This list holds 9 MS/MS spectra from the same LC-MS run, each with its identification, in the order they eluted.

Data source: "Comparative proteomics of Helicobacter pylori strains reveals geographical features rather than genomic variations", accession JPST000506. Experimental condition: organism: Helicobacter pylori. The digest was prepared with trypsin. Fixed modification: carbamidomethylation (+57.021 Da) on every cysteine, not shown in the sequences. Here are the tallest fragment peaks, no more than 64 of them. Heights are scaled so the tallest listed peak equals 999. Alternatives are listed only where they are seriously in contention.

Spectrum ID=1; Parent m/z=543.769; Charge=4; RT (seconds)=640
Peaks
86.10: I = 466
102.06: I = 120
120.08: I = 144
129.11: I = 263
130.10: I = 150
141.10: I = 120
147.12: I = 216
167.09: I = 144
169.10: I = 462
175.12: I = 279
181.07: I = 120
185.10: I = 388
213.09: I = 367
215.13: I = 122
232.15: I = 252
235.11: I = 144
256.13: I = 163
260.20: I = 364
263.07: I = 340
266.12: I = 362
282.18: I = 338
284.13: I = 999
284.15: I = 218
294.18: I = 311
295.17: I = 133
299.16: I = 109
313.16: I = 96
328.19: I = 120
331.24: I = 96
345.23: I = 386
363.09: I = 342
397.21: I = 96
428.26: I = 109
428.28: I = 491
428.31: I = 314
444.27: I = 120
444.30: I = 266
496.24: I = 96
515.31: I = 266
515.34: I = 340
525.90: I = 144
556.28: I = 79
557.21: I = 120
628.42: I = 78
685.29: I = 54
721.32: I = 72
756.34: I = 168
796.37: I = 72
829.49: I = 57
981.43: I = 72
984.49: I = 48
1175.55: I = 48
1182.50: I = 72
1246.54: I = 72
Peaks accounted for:
175.12	y1
232.15	y2
263.07	b2
345.23	y3
444.30	y4
628.42	y6
1246.54	b11
Likeliest peptide: DM[Oxidation]VEKPSQEDAPSNLAVIGR
Conf.: 90%
PTMs: oxidation on M2
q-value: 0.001
Neutral mass: 2171.047 Da

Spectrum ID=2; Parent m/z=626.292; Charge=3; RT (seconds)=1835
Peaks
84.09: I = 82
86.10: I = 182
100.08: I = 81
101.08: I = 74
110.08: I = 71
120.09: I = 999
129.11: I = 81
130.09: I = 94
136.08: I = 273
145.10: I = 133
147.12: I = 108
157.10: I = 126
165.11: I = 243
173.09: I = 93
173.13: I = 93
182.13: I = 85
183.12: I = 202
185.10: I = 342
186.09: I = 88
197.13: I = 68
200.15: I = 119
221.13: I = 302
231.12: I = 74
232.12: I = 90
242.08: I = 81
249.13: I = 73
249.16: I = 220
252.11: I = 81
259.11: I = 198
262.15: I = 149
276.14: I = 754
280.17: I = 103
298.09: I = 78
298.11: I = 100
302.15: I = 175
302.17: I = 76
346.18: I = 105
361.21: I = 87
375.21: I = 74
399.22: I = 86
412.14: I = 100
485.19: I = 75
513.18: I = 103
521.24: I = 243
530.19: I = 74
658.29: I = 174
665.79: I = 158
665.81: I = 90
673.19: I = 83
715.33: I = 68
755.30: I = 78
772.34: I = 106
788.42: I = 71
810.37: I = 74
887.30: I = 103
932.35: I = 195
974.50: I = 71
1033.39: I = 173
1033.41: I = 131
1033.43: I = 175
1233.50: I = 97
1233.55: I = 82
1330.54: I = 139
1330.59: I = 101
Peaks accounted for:
130.09	y1-NH3
145.10	a2
147.12	y1
173.09	b2
252.11	y4-H2O^2
262.15	y2
302.15	b3-H2O
302.17	internal-SIT
361.21	y3
375.21	internal-FQV
399.22	internal-PSIT
412.14	internal-CNH
513.18	internal-TCNH
521.24	y4
658.29	y5
665.79	y11^2
715.33	y12^2
755.30	y6-NH3
772.34	y6
932.35	y7
1033.43	y8
1233.55	y10
1330.59	y11
Likeliest peptide: ATFQVPSITCNHCVDK
Conf.: 99%
PTMs: only the fixed ones
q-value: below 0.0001
Neutral mass: 1875.854 Da

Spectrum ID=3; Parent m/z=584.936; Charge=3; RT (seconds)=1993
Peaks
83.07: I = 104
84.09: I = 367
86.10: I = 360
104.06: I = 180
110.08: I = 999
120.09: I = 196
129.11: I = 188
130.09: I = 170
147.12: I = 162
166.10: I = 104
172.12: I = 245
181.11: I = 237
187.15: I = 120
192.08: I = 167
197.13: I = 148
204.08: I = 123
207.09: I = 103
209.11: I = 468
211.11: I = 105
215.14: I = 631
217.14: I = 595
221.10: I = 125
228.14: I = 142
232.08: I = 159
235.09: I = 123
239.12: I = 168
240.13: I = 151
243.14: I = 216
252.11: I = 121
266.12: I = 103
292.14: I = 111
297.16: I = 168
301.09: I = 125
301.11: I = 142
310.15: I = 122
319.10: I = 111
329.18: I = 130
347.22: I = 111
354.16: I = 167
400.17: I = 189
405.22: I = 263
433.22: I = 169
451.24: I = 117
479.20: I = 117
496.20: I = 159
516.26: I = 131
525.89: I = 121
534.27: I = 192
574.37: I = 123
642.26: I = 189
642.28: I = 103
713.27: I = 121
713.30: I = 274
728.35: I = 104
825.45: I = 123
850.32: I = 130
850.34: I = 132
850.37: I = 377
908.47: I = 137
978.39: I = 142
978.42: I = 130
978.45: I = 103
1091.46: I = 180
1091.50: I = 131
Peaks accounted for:
217.14	a2
479.20	y4
642.26	y5
713.30	y6
850.37	y7
978.42	y8
1091.50	y9
Likeliest peptide: MICASVLQHAYCGSR
Conf.: 90%
PTMs: only the fixed ones
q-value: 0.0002
Neutral mass: 1751.786 Da

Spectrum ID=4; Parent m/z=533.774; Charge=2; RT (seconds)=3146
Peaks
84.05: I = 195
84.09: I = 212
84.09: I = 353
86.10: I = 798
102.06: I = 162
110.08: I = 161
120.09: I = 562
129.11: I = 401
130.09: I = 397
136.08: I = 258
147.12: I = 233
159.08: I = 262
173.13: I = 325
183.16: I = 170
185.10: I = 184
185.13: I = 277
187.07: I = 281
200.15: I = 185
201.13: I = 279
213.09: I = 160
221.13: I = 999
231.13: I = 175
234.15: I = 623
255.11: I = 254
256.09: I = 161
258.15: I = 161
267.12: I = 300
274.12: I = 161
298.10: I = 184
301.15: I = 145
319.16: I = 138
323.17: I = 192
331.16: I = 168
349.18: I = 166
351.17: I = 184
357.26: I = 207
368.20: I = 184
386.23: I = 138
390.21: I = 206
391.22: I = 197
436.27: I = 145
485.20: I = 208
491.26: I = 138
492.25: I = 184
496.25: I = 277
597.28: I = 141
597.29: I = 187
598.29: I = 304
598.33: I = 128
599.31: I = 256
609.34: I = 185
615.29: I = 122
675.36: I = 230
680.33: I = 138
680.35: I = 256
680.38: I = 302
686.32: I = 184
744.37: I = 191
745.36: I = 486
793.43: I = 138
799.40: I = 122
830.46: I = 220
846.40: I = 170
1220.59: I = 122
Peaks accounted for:
147.12	y1
159.08	a2
187.07	b2
234.15	y2
256.09	b3-H2O
331.16	y3-H2O
349.18	y3
496.25	y4
609.34	y5
680.35	y6
Likeliest peptide: DASIALFDSK
Conf.: 90%
PTMs: none
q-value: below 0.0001
Neutral mass: 1065.533 Da

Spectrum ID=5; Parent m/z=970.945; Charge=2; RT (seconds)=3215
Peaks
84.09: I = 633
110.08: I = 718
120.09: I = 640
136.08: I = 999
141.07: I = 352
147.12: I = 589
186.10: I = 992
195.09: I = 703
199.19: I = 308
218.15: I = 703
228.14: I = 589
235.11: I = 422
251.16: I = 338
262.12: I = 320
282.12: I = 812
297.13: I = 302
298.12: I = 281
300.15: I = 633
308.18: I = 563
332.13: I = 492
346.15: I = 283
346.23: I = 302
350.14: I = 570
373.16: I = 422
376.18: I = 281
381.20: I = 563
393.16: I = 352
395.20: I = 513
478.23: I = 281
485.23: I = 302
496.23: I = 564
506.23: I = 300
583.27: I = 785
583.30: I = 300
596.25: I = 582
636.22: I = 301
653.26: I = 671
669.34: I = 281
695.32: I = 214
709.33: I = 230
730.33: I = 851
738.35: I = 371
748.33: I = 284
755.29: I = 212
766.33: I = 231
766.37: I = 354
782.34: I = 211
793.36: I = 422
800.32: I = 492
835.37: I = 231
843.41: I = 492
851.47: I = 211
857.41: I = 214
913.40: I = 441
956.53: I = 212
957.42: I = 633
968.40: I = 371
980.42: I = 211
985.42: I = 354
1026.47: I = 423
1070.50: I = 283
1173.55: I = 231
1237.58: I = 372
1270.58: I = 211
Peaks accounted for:
147.12	y1
218.15	y2
262.12	internal-FGG
373.16	b4-NH3
381.20	y3
395.20	internal-SGHI
478.23	y4-H2O
496.23	y4
583.27	y5
730.33	y6
843.41	y7
956.53	y8
968.40	b10-NH3
985.42	b10
1237.58	y11
Likeliest peptide: ANFGGEQSGHIIFSDYAK
Conf.: 99%
PTMs: none
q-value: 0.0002
Neutral mass: 1939.875 Da

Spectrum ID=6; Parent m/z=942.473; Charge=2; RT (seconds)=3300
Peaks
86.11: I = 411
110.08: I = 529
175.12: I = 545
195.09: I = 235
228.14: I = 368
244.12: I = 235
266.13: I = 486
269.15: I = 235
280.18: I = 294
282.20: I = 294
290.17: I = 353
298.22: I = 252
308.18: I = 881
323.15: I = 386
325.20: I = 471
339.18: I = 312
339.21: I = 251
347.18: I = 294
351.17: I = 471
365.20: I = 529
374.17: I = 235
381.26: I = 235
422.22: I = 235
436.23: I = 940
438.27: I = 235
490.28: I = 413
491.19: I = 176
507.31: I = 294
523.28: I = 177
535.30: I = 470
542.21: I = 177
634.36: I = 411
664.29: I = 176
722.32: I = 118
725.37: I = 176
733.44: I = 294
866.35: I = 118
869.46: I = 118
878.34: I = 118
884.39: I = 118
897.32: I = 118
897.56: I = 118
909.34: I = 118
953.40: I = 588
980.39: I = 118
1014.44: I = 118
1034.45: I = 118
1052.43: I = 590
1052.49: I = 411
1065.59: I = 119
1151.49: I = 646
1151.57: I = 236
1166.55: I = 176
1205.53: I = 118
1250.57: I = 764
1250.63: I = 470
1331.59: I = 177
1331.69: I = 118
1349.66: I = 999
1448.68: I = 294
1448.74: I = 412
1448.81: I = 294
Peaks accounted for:
175.12	y1
280.18	a3
290.17	b3-H2O
308.18	b3
323.15	internal-GHQ
365.20	internal-HQV
374.17	y3-NH3
422.22	internal-GHQV
436.23	b4
507.31	a5
535.30	b5
634.36	b6
664.29	y6
733.44	b7
866.35	y8
953.40	y9
1034.45	y10-H2O
1052.49	y10
1151.57	y11
1250.63	y12
1331.69	y13-H2O
1349.66	y13
1448.74	y14
Likeliest peptide: LGHQVVVVVSAMSGETDR
Conf.: 99%
PTMs: none
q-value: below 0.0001
Neutral mass: 1882.931 Da

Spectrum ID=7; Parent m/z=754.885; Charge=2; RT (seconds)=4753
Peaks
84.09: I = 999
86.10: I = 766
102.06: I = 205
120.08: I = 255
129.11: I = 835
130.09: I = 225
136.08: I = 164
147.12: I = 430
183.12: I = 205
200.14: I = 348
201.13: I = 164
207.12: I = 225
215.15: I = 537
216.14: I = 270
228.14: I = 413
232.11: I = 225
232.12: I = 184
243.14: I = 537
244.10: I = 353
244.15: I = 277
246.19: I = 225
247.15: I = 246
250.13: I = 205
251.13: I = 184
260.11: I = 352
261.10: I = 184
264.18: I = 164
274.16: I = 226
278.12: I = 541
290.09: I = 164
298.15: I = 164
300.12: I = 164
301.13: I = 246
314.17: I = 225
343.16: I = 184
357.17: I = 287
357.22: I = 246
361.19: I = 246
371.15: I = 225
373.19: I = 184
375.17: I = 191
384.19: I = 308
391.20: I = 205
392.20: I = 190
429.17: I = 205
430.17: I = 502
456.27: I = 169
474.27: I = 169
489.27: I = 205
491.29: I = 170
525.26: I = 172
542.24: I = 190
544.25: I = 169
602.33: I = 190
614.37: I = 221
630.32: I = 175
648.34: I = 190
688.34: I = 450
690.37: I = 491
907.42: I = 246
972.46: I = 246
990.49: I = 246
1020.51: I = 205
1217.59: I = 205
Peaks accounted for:
130.09	y1-NH3
147.12	y1
246.19	y2
264.18	a2
274.16	b2-H2O
357.22	y3-H2O
489.27	y4
602.33	y5
630.32	b5-H2O
648.34	b5
907.42	b7
972.46	y8-H2O
990.49	y8
1020.51	b8
1217.59	y10
Likeliest peptide: KYNIECVLNEVK
Conf.: 99%
PTMs: only the fixed ones
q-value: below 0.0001
Neutral mass: 1507.755 Da

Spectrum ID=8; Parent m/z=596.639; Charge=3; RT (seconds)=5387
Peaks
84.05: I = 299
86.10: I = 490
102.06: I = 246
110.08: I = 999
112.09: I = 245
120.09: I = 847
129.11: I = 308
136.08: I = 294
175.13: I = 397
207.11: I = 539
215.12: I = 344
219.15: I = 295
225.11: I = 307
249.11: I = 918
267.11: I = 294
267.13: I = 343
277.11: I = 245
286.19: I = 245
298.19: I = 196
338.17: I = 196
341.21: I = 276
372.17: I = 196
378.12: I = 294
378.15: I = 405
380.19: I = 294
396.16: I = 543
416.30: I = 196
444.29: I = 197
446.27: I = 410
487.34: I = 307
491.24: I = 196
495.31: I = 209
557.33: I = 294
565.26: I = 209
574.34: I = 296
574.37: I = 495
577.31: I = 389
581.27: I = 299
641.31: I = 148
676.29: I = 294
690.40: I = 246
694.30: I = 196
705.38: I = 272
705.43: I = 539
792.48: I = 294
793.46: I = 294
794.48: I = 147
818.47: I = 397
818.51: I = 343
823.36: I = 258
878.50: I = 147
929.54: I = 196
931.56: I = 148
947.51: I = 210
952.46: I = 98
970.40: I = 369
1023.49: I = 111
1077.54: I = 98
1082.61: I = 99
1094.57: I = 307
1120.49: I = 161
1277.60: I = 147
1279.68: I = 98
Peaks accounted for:
249.11	b2-H2O
267.11	b2
286.19	y2-NH3
378.15	b3-H2O
380.19	internal-HEL
396.16	b3
416.30	y3
487.34	y4
491.24	b4-H2O
557.33	y5-NH3
574.37	y5
676.29	b6-H2O
694.30	b6
705.43	y6
818.51	y7
823.36	b7-H2O
929.54	y8-H2O
947.51	y8
970.40	b8
1077.54	y9-NH3
1094.57	y9
1279.68	y11
Likeliest peptide: EHELGQFELMSALRK
Conf.: 99%
PTMs: none
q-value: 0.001
Neutral mass: 1786.895 Da

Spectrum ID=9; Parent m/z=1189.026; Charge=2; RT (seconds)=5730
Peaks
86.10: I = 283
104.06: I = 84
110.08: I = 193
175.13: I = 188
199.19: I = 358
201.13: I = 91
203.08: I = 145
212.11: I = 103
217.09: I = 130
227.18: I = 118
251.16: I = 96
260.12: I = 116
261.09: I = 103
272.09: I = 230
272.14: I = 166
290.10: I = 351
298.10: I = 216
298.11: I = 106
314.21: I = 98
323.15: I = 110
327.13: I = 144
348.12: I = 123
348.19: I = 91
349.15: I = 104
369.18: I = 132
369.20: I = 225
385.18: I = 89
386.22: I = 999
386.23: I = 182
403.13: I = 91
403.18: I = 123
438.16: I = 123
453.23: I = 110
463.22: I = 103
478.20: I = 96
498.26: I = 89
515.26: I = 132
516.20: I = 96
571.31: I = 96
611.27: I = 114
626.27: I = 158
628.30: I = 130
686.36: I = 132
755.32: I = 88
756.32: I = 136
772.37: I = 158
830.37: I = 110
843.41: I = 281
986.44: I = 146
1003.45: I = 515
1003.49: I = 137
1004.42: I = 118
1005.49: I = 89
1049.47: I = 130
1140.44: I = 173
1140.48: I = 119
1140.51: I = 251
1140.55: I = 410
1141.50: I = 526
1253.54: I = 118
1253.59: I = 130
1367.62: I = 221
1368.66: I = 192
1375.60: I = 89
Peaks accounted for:
199.19	a2
227.18	b2
272.14	y2-NH3
314.21	b3
348.12	internal-SME
349.15	internal-SFN
369.20	y3-NH3
386.22	y3
403.18	internal-LSDS
498.26	b5-H2O
515.26	y4
772.37	y7
843.41	y8
986.44	y9-NH3
1003.45	y9
1140.51	y10
1253.59	y11
1367.62	y12
Likeliest peptide: LLSDSMESFNIHCASGIEPNR
Conf.: 99%
PTMs: only the fixed ones
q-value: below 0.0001
Neutral mass: 2376.037 Da